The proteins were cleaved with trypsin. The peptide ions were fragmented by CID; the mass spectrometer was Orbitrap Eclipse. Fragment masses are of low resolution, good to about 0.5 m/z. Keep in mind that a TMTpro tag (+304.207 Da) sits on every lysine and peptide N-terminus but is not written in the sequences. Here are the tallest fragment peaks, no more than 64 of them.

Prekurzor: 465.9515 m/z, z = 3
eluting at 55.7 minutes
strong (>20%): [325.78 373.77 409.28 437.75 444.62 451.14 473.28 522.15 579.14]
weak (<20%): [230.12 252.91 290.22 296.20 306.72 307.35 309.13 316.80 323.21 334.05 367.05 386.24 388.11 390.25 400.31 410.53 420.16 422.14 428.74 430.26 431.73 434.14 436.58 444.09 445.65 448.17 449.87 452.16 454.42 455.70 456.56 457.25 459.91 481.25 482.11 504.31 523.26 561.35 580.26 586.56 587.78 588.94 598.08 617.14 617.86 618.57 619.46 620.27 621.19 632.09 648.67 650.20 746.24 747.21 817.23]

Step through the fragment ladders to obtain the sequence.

Converting the precursor at m/z 465.9515 (3+) to neutral mass gives 1394.833 Da.

y series, C-terminal residue first, counted from water plus a proton (19.018):
y1 451.14: +432.12 = K(+304.21)
y2 522.15: +71.01 = A
y3 579.14: +56.99 = G
y4 650.20: +71.06 = A
Between the last y ion and the whole peptide (MH+): 745.64 = a gap, left open

Take a proton (1.007) as the start and read the b series from the N-terminus:
b ion 617.14: +616.13 = a gap consistent with R + R, after taking off the terminal +304.21
b ion 746.24: +129.10 = E
b ion 817.23: +70.99 = A
From the last b ion up to MH+ less water: 560.60 = a gap (could be K(+304.21) + Q, in either order)

Putting the steps together: {616.13}EAGAK. This is not a full sequence.

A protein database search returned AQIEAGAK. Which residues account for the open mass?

- (+304.21)-AQI: calculated 616.387, observed 616.13
Total: 1394.838 Da calculated, 1394.833 Da from the precursor.

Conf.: near certain, 99%
Explained peaks: y4^2 325.78, b4^2 373.77, b5^2 409.28, y1-NH3 434.14, b6^2 437.75, y1 451.14, y1 isotope 452.16, b7^2 473.28, y2 522.15, y2 isotope 523.26, y3 579.14, y3 isotope 580.26, b3 617.14, y4 650.20, b4 746.24, b4 isotope 747.21, b5 817.23